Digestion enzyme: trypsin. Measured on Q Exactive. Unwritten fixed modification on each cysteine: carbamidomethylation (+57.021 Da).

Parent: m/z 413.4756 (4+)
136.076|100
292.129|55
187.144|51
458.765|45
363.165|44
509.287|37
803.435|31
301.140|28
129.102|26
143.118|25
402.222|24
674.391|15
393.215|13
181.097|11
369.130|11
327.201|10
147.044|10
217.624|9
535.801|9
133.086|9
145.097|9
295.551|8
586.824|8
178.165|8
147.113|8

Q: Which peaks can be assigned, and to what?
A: y1 147.11; y4 674.39; y5 803.44; y5^2+ 402.22; y6^2+ 458.77; y7^2+ 509.29; b2 292.13; b3 363.17; y1-H2O 129.10; y5-H2O^2+ 393.22; y8-H2O^2+ 535.80; y9-NH3^2+ 586.82; Imm-Y 136.08

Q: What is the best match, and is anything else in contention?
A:
1) YQAVTATLEEK(gg)RK, probable
2) YQAVTATLEEKRK(gg), unlikely
Localization is not certain.

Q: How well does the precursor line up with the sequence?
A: Calculated m/z: 413.4757; error: -0.2 ppm.

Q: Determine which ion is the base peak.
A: m/z 136.076 is labelled Imm-Y, which refers to the immonium ion of tyrosine.

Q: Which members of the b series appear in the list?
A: b2 and b3.